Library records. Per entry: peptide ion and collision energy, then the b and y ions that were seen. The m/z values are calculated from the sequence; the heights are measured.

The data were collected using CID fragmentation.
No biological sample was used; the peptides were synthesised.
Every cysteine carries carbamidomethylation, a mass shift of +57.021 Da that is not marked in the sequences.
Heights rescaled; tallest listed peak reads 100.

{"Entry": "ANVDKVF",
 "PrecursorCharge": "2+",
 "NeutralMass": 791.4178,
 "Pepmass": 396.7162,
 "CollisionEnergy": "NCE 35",
 "peakList": [[166.086, 54, "y1"], [186.087, 63, "b2"], [265.155, 7, "y2"], [285.156, 32, "b3"], [304.176, 7, "y5++"], [314.177, 8, "b6++"], [361.198, 12, "y6++"], [508.277, 97, "y4"], [528.278, 5, "b5"], [607.345, 100, "y5"], [627.346, 35, "b6"], [721.388, 2, "y6"]]}

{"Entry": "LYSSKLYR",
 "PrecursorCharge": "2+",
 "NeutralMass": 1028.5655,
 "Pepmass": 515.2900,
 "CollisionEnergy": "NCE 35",
 "peakList": [[175.119, 4, "y1"], [277.155, 28, "b2"], [338.182, 13, "y2"], [346.703, 4, "b6++"], [364.187, 7, "b3"], [377.216, 65, "y6++"], [451.266, 35, "y3"], [458.748, 59, "y7++"], [579.361, 17, "y4"], [666.393, 15, "y5"], [692.398, 6, "b6"], [753.425, 100, "y6"], [855.461, 4, "b7"], [916.489, 6, "y7"]]}

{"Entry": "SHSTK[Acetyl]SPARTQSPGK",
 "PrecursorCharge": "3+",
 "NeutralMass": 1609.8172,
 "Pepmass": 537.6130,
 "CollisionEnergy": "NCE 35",
 "peakList": [[194.613, 1, "y4++"], [207.093, 2, "b4++"], [225.098, 17, "b2"], [301.187, 3, "y3"], [312.130, 2, "b3"], [514.778, 2, "y10++"], [516.278, 2, "y5"], [599.831, 4, "y11++"], [612.310, 1, "b11++"], [650.354, 38, "y12++"], [655.826, 4, "b12++"], [693.870, 100, "y13++"], [732.863, 3, "b14++"]]}

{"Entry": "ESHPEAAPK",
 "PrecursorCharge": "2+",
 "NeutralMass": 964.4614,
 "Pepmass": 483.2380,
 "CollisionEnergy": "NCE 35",
 "peakList": [[147.113, 5, "y1"], [226.100, 9, "b4++"], [244.166, 19, "y2"], [306.671, 2, "y6++"], [315.203, 6, "y3"], [354.141, 26, "b3"], [361.659, 4, "b7++"], [375.201, 92, "y7++"], [386.240, 24, "y4"], [410.185, 13, "b8++"], [418.717, 27, "y8++"], [451.194, 16, "b4"], [515.282, 4, "y5"], [580.236, 5, "b5"], [612.335, 100, "y6"], [651.273, 3, "b6"], [722.310, 14, "b7"], [749.394, 4, "y7"], [819.363, 11, "b8"], [836.426, 2, "y8"]]}

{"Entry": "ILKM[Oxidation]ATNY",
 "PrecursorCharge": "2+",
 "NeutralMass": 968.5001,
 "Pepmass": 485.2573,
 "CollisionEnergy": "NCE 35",
 "peakList": [[182.081, 8, "y1"], [227.175, 26, "b2"], [296.124, 10, "y2"], [355.270, 3, "b3"], [372.173, 3, "y6++"], [394.720, 24, "b7++"], [397.172, 10, "y3"], [428.715, 13, "y7++"], [468.209, 19, "y4"], [502.306, 4, "b4"], [573.343, 12, "b5"], [615.244, 5, "y5"], [674.391, 15, "b6"], [743.339, 100, "y6"], [788.433, 15, "b7"], [856.423, 11, "y7"]]}

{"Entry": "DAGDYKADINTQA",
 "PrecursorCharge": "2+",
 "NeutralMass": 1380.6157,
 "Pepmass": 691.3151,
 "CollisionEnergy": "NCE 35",
 "peakList": [[218.114, 11, "y2"], [244.093, 2, "b3"], [319.161, 12, "y3"], [359.120, 11, "b4"], [433.204, 21, "y4"], [475.217, 2, "b9++"], [512.259, 1, "y9++"], [522.183, 18, "b5"], [532.238, 8, "b10++"], [546.288, 9, "y5"], [569.772, 4, "y10++"], [582.762, 55, "b11++"], [598.283, 16, "y11++"], [633.802, 9, "y12++"], [646.791, 83, "b12++"], [650.278, 13, "b6"], [661.315, 13, "y6"], [721.315, 14, "b7"], [732.352, 8, "y7"], [836.342, 23, "b8"], [860.447, 9, "y8"], [949.426, 81, "b9"], [1023.511, 13, "y9"], [1063.469, 48, "b10"], [1138.537, 2, "y10"], [1164.517, 100, "b11"], [1195.559, 3, "y11"]]}

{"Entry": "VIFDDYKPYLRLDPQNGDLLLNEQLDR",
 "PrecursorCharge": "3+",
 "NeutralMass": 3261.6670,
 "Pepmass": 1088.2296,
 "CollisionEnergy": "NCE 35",
 "peakList": [[475.255, 3, "b4"], [531.289, 3, "y4"], [590.282, 4, "b5"], [660.331, 2, "y5"], [705.874, 1, "b11++"], [753.345, 6, "b6"], [774.374, 6, "y6"], [812.918, 11, "y14++"], [819.930, 100, "b13++"], [870.432, 1, "y15++"], [881.440, 4, "b7"], [887.458, 11, "y7"], [926.974, 2, "y16++"], [932.486, 2, "b15++"], [978.493, 2, "b8"], [989.507, 5, "b16++"], [1000.542, 7, "y8"], [1005.024, 4, "y17++"], [1018.018, 47, "b17++"], [1061.566, 7, "y18++"], [1075.531, 13, "b18++"], [1113.626, 20, "y9"], [1132.073, 2, "b19++"], [1141.556, 1, "b9"], [1143.098, 2, "y19++"], [1188.615, 2, "b20++"], [1191.624, 96, "y20++"], [1228.653, 2, "y10"], [1245.157, 3, "b21++"], [1254.641, 2, "b10"], [1255.672, 21, "y21++"], [1285.675, 5, "y11"], [1302.179, 2, "b22++"], [1337.203, 27, "y22++"], [1366.700, 3, "b23++"], [1394.717, 11, "y23++"], [1399.718, 5, "y12"], [1452.230, 6, "y24++"], [1487.271, 1, "b25++"], [1523.826, 1, "b12"], [1525.765, 15, "y25++"], [1544.785, 12, "b26++"], [1624.829, 75, "y14"], [1638.853, 13, "b13"]]}

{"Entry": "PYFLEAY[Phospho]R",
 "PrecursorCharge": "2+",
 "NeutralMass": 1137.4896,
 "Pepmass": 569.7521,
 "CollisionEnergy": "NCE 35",
 "peakList": [[175.119, 1, "y1"], [261.123, 34, "b2"], [408.192, 41, "b3"], [418.149, 9, "y2"], [439.694, 2, "y6++"], [489.186, 32, "y3"], [521.276, 23, "b4"], [618.228, 23, "y4"], [650.318, 14, "b5"], [721.356, 5, "b6"], [731.312, 58, "y5"], [878.381, 100, "y6"], [964.385, 2, "b7"], [1041.444, 11, "y7"]]}